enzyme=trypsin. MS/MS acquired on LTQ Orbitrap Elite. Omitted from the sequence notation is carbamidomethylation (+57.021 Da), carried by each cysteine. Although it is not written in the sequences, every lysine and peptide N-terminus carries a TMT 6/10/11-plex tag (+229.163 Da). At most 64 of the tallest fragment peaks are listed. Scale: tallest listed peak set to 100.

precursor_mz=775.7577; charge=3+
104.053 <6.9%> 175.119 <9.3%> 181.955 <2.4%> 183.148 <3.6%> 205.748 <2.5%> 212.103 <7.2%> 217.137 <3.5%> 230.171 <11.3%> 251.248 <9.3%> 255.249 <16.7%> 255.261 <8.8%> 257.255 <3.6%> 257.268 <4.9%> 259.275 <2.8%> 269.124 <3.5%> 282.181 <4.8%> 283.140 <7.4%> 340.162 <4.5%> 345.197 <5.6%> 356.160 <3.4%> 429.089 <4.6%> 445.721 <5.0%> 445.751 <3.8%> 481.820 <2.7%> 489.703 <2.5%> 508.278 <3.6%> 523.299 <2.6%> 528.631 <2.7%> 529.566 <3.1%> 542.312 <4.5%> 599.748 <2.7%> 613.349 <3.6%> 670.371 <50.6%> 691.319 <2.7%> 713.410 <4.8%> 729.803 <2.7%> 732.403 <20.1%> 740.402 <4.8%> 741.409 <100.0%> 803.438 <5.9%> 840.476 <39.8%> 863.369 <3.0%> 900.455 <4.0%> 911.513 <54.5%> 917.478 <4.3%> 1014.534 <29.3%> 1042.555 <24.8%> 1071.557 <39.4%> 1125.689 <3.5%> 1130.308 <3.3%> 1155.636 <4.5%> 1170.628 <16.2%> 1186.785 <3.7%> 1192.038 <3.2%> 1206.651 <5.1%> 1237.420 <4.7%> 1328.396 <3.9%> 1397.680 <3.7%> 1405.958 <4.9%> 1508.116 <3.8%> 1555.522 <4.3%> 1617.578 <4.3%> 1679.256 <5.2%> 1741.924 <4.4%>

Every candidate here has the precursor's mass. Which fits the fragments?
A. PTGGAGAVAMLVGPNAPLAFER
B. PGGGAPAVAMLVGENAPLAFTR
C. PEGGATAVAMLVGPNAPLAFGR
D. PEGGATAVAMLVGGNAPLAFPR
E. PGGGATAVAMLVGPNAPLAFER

A, peptide PTGGAGAVAMLVGPNAPLAFER.

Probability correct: 99%
Peak annotations: 175.119 [y1], 732.403 [y6], 803.438 [y7], 917.478 [y8], 1014.534 [y9], 1071.557 [y10], 1170.628 [y11], 542.312 [b4], 613.349 [b5], 670.371 [b6], 741.409 [b7], 840.476 [b8], 911.513 [b9], 1042.555 [b10], 1155.636 [b11], 900.455 [y8-NH3], 713.410 [a7], 212.103 [internal PN], 269.124 [internal GPN], 282.181 [internal APL], 283.140 [internal PNA], 340.162 [internal GPNA], 104.053 [immonium M], 230.171 [whole tag]